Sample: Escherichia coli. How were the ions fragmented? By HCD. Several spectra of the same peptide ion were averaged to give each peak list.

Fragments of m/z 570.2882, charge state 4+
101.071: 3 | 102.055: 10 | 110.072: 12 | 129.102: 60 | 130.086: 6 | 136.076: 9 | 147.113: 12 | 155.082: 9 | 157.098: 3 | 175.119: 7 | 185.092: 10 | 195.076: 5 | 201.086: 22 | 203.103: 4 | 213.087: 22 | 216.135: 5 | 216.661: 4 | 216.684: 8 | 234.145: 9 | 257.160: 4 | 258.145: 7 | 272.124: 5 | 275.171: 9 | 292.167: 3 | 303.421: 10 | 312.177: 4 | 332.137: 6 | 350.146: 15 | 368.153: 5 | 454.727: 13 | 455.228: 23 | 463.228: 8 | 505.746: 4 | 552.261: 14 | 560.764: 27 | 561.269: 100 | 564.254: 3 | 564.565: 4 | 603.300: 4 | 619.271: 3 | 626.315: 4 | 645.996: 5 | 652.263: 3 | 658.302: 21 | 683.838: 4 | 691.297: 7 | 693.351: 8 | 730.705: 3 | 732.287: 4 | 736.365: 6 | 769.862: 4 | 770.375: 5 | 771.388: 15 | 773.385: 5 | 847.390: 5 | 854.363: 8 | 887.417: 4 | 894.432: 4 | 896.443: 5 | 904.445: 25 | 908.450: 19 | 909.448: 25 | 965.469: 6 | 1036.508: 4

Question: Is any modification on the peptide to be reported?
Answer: No, nothing to report.

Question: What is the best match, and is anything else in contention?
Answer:
* AEAAKPATTADSKAAFKNDDQK: 99%

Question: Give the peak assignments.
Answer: {"y1-H2O": 129.102, "y17++": 904.445, "b2": 201.086, "y1": 147.113, "E immonium": 102.055, "y2": 275.171, "y20+++": 693.351, "y2-NH3": 258.145, "y1-NH3": 130.086, "y21+++": 736.365, "y8": 965.469, "y14++ isotope": 770.375, "y16-NH3++": 847.390, "b3": 272.124, "y18+++": 645.996, "y2-H2O": 257.160, "y12++": 683.838, "y7": 894.432, "y17+++": 603.300, "y9": 1036.508, "b11-NH3++": 505.746, "y14++": 769.862, "y11++": 626.315, "y5": 619.271, "Q immonium": 101.071}

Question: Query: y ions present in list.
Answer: y1, y2, y5, y7, y8, y9, y11, y12, y14, y17, y18, y20 and y21.

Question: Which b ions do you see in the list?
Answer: b2 and b3.